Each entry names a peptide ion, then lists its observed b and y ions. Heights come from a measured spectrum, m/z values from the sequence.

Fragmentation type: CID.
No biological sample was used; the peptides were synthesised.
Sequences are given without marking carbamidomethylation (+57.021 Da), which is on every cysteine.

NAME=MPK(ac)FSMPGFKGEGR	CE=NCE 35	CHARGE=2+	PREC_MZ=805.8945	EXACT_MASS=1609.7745
#Peak m/z|Rel. Int.|ion
232.140|2|y2
361.183|1|y3
399.206|24|b3
418.204|10|y4
424.225|1|y8 2+
431.204|2|b7 2+
489.745|1|y9 2+
533.261|1|y10 2+
546.299|17|y5
606.795|2|y11 2+
625.807|1|b11 2+
633.307|10|b5
690.328|1|b12 2+
691.848|32|y12 2+
693.368|5|y6
740.374|43|y13 2+
750.389|6|y7
764.347|14|b6
847.442|100|y8
861.400|1|b7
978.483|17|y9
1065.515|52|y10
1193.585|5|b10
1212.583|40|y11
1379.649|8|b12
1382.688|9|y12
1436.670|2|b13

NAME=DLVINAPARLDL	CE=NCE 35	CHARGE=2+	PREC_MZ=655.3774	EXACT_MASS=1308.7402
#Peak m/z|Rel. Int.|ion
229.118|20|b2
247.129|6|y2
328.187|46|b3
342.706|2|y6 2+
360.213|4|y3
435.246|2|y8 2+
441.271|27|b4
475.775|10|b9 2+
491.788|8|y9 2+
516.314|9|y4
532.317|9|b10 2+
541.322|25|y10 2+
555.314|17|b5
587.351|9|y5
589.830|100|b11 2+
597.864|16|y11 2+
626.351|59|b6
684.404|85|y6
723.404|2|b7
755.441|38|y7
794.441|3|b8
869.484|72|y8
950.542|18|b9
982.568|57|y9
1063.626|19|b10
1081.636|7|y10
1178.653|3|b11

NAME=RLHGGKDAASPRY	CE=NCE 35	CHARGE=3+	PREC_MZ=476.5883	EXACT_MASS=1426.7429
#Peak m/z|Rel. Int.|ion
182.081|3|y1
204.129|1|b3 2+
261.151|4|b5 2+
270.192|10|b2
325.198|100|b6 2+
338.182|2|y2
382.712|53|b7 2+
390.188|6|y7 2+
407.251|31|b3
418.230|95|b8 2+
435.235|30|y3
453.749|52|b9 2+
454.235|25|y8 2+
464.273|15|b4
482.746|3|y9 2+
497.265|23|b10 2+
511.257|18|y10 2+
521.294|31|b5
522.267|79|y4
545.791|2|b11 2+
579.786|5|y11 2+
593.304|85|y5
636.328|6|y12 2+
649.389|17|b6
664.341|82|y6
764.416|4|b7
779.368|68|y7

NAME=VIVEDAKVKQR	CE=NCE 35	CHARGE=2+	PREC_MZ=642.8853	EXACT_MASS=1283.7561
#Peak m/z|Rel. Int.|ion
213.160|7|b2
303.178|6|y2
312.228|4|b3
365.240|9|y6 2+
422.754|10|y7 2+
427.753|4|b8 2+
431.272|19|y3
441.271|2|b4
487.275|17|y8 2+
530.341|26|y4
536.809|100|y9 2+
556.298|7|b5
593.351|22|y10 2+
627.335|5|b6
658.436|14|y5
729.473|32|y6
755.430|4|b7
844.500|26|y7
854.498|11|b8
973.543|26|y8
982.593|2|b9
1072.611|30|y9
1110.652|6|b10

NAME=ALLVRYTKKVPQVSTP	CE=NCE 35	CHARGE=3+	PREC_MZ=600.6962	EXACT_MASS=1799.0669
#Peak m/z|Rel. Int.|ion
185.128|1|b2
217.118|1|y2
298.213|1|b3
553.382|8|b5
586.879|4|b10 2+
628.330|1|y6
699.435|3|b12 2+
748.969|17|b13 2+
751.938|5|y13 2+
792.485|20|b14 2+
808.480|6|y14 2+
817.493|1|b7
843.009|100|b15 2+

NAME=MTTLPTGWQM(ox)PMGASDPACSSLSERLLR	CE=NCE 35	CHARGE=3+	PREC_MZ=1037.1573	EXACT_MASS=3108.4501
#Peak m/z|Rel. Int.|ion
447.227|5|b4
694.869|63|y12 2+
859.928|16|y16 2+
888.428|100|b8
973.975|63|y18 2+
1016.487|42|b9
1111.522|21|y20 2+
1163.522|11|b10
1204.561|26|y21 2+
1233.072|32|y22 2+
1283.596|11|y23 2+
1388.731|21|y12
1391.616|5|b12

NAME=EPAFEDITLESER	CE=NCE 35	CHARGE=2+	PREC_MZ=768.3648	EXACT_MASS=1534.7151
#Peak m/z|Rel. Int.|ion
304.162|3|y2
391.194|35|y3
445.208|4|b4
520.236|49|y4
574.251|1|b5
619.799|9|y10 2+
633.320|33|y5
655.317|4|y11 2+
703.844|4|y12 2+
734.368|100|y6
802.362|3|b7
847.452|25|y7
962.479|60|y8
1016.494|2|b9
1091.521|43|y9
1145.536|3|b10
1238.590|4|y10
1309.627|2|y11
1361.611|1|b12

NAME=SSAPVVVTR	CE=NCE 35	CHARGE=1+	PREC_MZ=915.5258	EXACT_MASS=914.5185
#Peak m/z|Rel. Int.|ion
276.167|12|y2
343.161|5|b4
375.235|21|y3
442.230|37|b5
474.303|43|y4
541.298|79|b6
573.372|5|y5
640.366|29|b7
670.425|100|y6
741.462|63|y7
828.494|20|y8